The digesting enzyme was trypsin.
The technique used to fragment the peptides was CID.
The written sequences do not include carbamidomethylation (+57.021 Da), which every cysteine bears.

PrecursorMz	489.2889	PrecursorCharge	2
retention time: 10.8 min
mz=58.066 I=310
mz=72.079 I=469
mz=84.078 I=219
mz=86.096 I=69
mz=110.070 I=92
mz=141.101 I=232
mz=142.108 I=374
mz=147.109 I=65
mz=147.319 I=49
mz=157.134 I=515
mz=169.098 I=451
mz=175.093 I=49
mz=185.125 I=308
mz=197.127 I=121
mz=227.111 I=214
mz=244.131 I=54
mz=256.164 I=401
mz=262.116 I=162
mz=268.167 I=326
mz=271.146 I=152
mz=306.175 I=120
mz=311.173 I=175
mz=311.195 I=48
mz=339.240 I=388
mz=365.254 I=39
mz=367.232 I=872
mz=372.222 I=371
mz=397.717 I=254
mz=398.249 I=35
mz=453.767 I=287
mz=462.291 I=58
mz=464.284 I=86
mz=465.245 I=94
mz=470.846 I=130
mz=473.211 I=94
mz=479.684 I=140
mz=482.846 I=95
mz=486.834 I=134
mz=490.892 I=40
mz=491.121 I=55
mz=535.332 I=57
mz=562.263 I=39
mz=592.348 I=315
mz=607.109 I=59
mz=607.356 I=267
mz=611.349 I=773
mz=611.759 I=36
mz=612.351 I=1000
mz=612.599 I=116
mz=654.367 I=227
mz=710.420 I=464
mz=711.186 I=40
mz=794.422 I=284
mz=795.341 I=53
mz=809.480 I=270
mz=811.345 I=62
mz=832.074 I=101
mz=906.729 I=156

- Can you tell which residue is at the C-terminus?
  K = lysine.

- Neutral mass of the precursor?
  976.563 Da. Working: subtract the proton mass 1.00728 from the m/z, then multiply by 2.

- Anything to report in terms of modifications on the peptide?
  No.

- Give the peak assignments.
  372.222 (y3), 611.349 (y6), 306.175 (y6++), 710.420 (y7), 809.480 (y8), 453.767 (y9++), 169.098 (b2), 268.167 (b3), 367.232 (b4), 464.284 (b5), 535.332 (b6), 141.101 (a2), 339.240 (a4), 465.245 (internal PAAPQ), 72.079 (imm. V)

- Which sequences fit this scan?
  {"APVVPAAPQK": 0.90}

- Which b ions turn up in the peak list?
  b2, b3, b4, b5 and b6.

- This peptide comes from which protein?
  Golgi associated RAB2 interactor family member 5B (GARIN5B, F7BGV3), residues 471 to 480.

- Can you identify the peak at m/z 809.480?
  The signal at m/z 809.480 corresponds to y8, namely the last 8 residues (VVPAAPQK), charge 1+.